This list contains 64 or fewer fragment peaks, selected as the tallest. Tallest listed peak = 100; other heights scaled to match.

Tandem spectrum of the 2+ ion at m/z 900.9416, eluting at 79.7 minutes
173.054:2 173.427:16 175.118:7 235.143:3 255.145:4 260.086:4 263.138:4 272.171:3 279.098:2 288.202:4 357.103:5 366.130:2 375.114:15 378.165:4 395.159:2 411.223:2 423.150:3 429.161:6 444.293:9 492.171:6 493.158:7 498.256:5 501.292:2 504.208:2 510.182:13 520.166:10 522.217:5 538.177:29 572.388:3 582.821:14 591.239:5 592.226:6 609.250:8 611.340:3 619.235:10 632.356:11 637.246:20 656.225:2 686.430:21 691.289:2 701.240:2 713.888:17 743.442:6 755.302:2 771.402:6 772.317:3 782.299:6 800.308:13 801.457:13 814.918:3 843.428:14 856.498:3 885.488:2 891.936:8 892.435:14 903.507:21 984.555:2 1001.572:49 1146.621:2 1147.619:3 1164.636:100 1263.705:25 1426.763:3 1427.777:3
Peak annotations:
173.054  b2
175.118  y1
235.143  int YV-CO
260.086  b3
263.138  int YV
279.098  int DY
288.202  y2
357.103  b4-H2O
366.130  int SDY
375.114  b4
378.165  int DYV
423.150  int GSDY
444.293  y4
501.292  y9++
510.182  a5
520.166  b5-H2O
538.177  b5
572.388  y5
582.821  y10++
609.250  a6
619.235  b6-H2O
632.356  y11++
637.246  b6
686.430  y6
713.888  y12++
771.402  y13++
772.317  a7
782.299  b7-H2O
800.308  b7
801.457  y7
814.918  y14++
843.428  y15++
891.936  precursor-H2O++
892.435  precursor-NH3++
984.555  y9-NH3
1001.572  y9
1146.621  y10-H2O
1147.619  y10-NH3
1164.636  y10
1263.705  y11
1426.763  y12
1427.777  y12 isotope
Sequences that fit: {"DGSDYVYVTDNKGVIR": 0.99}
Theoretical neutral mass: 1799.8690 Da
Explained intensity: 81%
Backbone bonds with an ion: 13 of 15
Species: Enterocloster citroniae

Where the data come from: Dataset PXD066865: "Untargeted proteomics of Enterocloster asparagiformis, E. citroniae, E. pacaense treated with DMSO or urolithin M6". Recorded for this sample: material: cell lysate; treatment: vehicle (DMSO); time: 4 h. The protease here was trypsin. Measurements were performed with Orbitrap Fusion as the instrument.